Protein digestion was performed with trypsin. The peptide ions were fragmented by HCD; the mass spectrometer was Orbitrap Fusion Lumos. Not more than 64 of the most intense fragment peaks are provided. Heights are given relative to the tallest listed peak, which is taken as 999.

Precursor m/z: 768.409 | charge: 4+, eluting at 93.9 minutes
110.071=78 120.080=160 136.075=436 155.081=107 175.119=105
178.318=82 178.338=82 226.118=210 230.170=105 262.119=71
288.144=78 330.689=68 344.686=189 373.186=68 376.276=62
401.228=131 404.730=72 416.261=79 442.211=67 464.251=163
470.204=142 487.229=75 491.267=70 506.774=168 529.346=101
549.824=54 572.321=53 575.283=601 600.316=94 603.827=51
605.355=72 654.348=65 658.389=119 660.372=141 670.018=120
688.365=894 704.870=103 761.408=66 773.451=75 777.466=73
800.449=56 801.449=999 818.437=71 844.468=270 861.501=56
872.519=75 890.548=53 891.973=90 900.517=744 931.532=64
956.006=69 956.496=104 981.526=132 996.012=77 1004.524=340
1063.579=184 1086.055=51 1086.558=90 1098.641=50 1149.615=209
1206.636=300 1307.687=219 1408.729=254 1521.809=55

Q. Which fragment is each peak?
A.
801.449  b5
688.365  b4
900.517  b6
575.283  b3
136.075  immonium Y
1004.524  y18^2
1206.636  y10
844.468  y6
1408.729  y12
1307.687  y11
226.118  internal PGA
1149.615  y9
1063.579  b7
120.080  immonium F
660.372  a4
981.526  y7
670.018  y18^3
658.389  y5
155.081  internal PG
175.119  y1
230.170  cleaved tag
704.870  y12^2
529.346  y4
600.316  internal PGAFNL
891.973  y15^2
1086.558  y19^2 M+1
416.261  y3
110.071  immonium H
996.012  y18-17^2
773.451  a5
872.519  a6
487.229  internal PGAFN
262.119  internal FN
818.437  y14^2
491.267  y7^2
956.006  y17^2
373.186  internal PGAF
761.408  y13^2
654.348  y11^2
1521.809  y13
1086.055  y19^2
603.827  y10^2

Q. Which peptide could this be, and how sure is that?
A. {"(+229.16)-GC(+57.02)QLLVYPGAFNLTTGPAHWELLQR": 0.99}

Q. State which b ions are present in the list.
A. b3, b4, b5, b6 and b7.

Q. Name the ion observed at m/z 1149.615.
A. Peak m/z 1149.615 -> y9: the last 9 residues (PAHWELLQR), charge 1+.